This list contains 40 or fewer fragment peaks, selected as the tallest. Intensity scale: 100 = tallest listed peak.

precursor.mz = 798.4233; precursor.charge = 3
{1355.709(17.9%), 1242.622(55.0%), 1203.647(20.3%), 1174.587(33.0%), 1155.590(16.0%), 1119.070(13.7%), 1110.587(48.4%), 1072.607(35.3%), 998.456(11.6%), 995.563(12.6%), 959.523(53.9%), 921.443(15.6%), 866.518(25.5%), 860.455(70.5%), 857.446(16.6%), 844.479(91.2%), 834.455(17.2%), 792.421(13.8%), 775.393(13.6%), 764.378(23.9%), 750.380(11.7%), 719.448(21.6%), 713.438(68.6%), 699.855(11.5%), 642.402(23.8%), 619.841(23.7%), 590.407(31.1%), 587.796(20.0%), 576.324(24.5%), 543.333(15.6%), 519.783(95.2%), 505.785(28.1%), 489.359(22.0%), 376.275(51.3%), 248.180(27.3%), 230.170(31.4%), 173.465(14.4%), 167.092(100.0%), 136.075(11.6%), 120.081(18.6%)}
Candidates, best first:
#1 (tmt)-AELVAMH(cam)LSC(cam)EFETLK(tmt) [strong]
Modifications: a TMT 6/10/11-plex tag on the N-terminus, carbamidomethylation on H7, carbamidomethylation on C10 and a TMT 6/10/11-plex tag on K16
Calculated monoisotopic mass: 2392.2536 Da
Explained intensity: 56%
Cleavages seen: 13 of 15
From protein: Dipeptidyl peptidase 3 (CTHT_0009590, G0S0D1)
Location: 509-524
Measured neutral mass: 2392.248 Da
Order not shown by the fragments: A1-L3
Peaks accounted for: 376.275 (y1); 489.359 (y2); 590.407 (y3); 719.448 (y4); 866.518 (y5); 995.563 (y6); 1155.590 (y7); 1242.622 (y8); 1355.709 (y9); 775.393 (y10++); 543.333 (b3); 642.402 (b4); 713.438 (b5); 844.479 (b6); 519.783 (b7++); 576.324 (b8++); 619.841 (b9++); 699.855 (b10++); 764.378 (b11++); 792.421 (p-H2O+++); 120.081 (F immonium); 230.170 (intact tag)

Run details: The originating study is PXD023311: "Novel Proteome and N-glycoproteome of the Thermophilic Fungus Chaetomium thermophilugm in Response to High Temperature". The sample is from Thermochaetoides thermophila. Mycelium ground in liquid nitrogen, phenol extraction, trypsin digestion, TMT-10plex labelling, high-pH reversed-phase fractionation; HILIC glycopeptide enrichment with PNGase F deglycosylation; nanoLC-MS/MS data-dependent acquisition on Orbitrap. Proteolysis: trypsin. Acquisition: HCD on Q Exactive Plus.